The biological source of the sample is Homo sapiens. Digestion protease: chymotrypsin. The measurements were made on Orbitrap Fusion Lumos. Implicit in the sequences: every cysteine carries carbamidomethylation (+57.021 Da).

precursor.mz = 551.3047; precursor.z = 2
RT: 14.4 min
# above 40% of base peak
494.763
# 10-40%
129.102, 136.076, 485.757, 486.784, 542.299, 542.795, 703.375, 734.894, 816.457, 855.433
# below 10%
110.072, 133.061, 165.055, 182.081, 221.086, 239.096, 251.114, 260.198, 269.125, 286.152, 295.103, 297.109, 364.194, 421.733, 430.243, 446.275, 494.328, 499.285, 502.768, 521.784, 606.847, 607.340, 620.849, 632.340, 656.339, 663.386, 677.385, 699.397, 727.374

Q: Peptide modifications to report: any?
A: No, nothing to report.

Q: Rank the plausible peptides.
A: {"ERIAGEASRL": "very high, 99%"}

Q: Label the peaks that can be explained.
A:
mz,ion
269.125,b2-NH3
286.152,b2
364.194,b7++
446.275,y4
485.757,b9++
486.784,y9++
542.299,precursor-H2O++
542.795,precursor-NH3++
632.340,y6
656.339,b6
703.375,y7
727.374,b7
816.457,y8

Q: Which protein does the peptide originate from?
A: Histone H2B type 1-D (H2BC5, P58876), residues 72 to 81; it is shared, with other genes numbering 13.